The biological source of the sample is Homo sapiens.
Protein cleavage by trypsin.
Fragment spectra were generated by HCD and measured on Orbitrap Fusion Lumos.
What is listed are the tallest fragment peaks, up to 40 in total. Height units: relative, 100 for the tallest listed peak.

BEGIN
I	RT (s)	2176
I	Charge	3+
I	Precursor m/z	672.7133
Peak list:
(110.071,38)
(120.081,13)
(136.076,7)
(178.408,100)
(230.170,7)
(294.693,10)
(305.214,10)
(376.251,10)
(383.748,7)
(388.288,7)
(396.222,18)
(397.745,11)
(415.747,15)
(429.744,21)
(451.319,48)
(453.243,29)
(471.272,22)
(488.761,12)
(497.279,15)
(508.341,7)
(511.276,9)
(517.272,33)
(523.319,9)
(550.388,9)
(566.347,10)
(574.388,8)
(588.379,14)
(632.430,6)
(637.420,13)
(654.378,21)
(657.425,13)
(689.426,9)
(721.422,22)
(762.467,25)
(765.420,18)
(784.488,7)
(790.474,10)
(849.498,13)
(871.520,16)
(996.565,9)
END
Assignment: [TMTpro]-AFNQFSNLTTHK[TMTpro] 99%
Modifications: a TMTpro tag on the N-terminus and a TMTpro tag on K12; Theoretical neutral mass: 2015.1086 Da; Explained intensity: 32%; Precursor neutral mass: 2015.118 Da; Residues the ladder does not order: N3-Q4, F5-L8
Peak annotations: 451.319 y1 | 110.071 imm. H | 453.243 internal-LTTH | 765.420 b4 | 588.379 y2 | 120.081 imm. F | 376.251 b1 | 294.693 y2++ | 790.474 y4 | 305.214 cleaved tag | 689.426 y3 | 523.319 b2